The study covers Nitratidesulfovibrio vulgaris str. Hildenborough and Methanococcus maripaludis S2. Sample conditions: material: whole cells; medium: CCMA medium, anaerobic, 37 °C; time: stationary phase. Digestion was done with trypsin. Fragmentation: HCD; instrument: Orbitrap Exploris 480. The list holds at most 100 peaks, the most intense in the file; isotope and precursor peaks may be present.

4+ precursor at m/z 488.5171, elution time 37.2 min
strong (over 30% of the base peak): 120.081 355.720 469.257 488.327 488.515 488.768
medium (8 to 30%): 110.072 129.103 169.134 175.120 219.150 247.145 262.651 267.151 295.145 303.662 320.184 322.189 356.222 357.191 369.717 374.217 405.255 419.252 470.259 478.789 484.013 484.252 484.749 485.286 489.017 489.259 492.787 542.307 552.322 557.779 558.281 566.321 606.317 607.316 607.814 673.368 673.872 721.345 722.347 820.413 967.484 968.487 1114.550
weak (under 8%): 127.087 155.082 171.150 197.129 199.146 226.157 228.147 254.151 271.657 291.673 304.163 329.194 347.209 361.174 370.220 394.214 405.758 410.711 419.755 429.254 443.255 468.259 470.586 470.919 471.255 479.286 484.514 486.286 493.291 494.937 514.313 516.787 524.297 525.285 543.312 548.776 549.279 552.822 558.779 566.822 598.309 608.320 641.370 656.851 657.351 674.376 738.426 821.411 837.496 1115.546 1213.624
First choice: RAEKGPVVFFVDHFFR (prob. 99%)
Molecular formula: C94H135N25O21; Calculated monoisotopic mass: 1950.0264 Da; Precursor error: +6.6 ppm; Intensity explained: 72%; Cleavages seen: 14 of 15; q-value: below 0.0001; Precursor neutral mass: 1950.039 Da; Residues the ladder does not order: R1-A2
Peak assignments: 175.120 y1, 322.189 y2, 469.257 y3, 606.317 y4, 303.662 y4 2+, 721.345 y5, 361.174 y5 2+, 820.413 y6, 410.711 y6 2+, 967.484 y7, 1114.550 y8, 557.779 y8 2+, 1213.624 y9, 607.316 y9 2+, 656.851 y10 2+, 470.586 y11 3+, 228.147 b2, 357.191 b3, 485.286 b4, 542.307 b5, 271.657 b5 2+, 320.184 b6 2+, 738.426 b7, 369.717 b7 2+, 837.496 b8, 419.252 b8 2+, 492.787 b9 2+, 566.321 b10 2+, 673.368 b12 2+, 494.937 b13 3+, 295.145 y4-NH3 2+, 548.776 y8-H2O 2+, 598.309 y9-H2O 2+, 468.259 b4-NH3, 524.297 b5-H2O, 525.285 b5-NH3, 262.651 b5-H2O 2+, 329.194 a3, 514.313 a5, 484.013 prec-H2O 4+, 488.515 prec 4+, 127.087 internal GP-CO, 155.082 internal GP, 169.134 internal PV-CO, 171.150 internal VV-CO, 197.129 internal PV, 199.146 internal VV, 219.150 internal VF-CO, 247.145 internal VF, 254.151 internal GPV, 394.214 internal VFF, 110.072 immonium H, 120.081 immonium F, 304.163 y4 2+ M+1, 370.220 b7 2+ M+1, 419.755 b8 2+ M+1, 470.259 y3 M+1, 470.919 y11 3+ M+1, 471.255 y11 3+ M+2, 486.286 b4 M+1, 488.768 prec 4+ M+1, 489.017 prec 4+ M+2, 493.291 b9 2+ M+1, 543.312 b5 M+1, 549.279 y8-H2O 2+ M+1, 558.281 y8 2+ M+1, 558.779 y8 2+ M+2, 566.822 b10 2+ M+1, 607.814 y9 2+ M+1, 608.320 y9 2+ M+2, 657.351 y10 2+ M+1, 673.872 b12 2+ M+1, 674.376 b12 2+ M+2, 722.347 y5 M+1, 821.411 y6 M+1, 968.487 y7 M+1, 1115.546 y8 M+1